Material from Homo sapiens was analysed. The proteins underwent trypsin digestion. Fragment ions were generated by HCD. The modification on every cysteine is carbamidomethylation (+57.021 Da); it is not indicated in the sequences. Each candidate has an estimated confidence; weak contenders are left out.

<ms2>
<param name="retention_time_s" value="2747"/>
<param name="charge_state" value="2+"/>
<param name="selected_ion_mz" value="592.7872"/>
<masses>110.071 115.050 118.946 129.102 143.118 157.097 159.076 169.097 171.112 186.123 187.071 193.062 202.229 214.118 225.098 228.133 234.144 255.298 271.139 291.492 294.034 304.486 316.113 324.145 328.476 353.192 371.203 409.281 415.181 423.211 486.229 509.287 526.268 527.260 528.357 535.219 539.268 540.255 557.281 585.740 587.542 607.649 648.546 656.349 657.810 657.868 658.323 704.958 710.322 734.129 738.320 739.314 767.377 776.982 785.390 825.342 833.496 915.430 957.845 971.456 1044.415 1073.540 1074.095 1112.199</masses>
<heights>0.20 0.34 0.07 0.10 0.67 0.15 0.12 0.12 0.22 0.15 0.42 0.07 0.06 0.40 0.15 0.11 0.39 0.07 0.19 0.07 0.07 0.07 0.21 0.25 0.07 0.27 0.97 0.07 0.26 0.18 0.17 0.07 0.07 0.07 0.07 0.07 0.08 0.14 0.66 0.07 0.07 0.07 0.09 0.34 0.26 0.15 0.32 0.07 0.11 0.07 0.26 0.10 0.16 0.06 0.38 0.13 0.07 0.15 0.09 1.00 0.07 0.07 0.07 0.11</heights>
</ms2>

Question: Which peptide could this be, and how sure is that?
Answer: [Carbamyl]-AVGEEVWHSK
Match confidence: 0.99

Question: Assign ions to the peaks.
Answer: 110.071 (H immonium); 115.050 (b1); 129.102 (y1-H2O); 157.097 (internal-VG); 159.076 (internal-GE-CO); 186.123 (a2); 187.071 (internal-GE); 214.118 (b2); 225.098 (internal-HS); 234.144 (y2); 271.139 (b3); 316.113 (internal-GEE); 324.145 (internal-WH); 353.192 (y3-H2O); 371.203 (y3); 415.181 (internal-VGEE); 423.211 (internal-VWH); 486.229 (y8++); 539.268 (y4-H2O); 540.255 (y4-NH3); 557.281 (y4); 656.349 (y5); 767.377 (y6-H2O); 785.390 (y6); 971.456 (y8)

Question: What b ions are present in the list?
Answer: b1, b2 and b3.

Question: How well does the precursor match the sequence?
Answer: Error -2.0 ppm vs. calculated m/z 592.7884.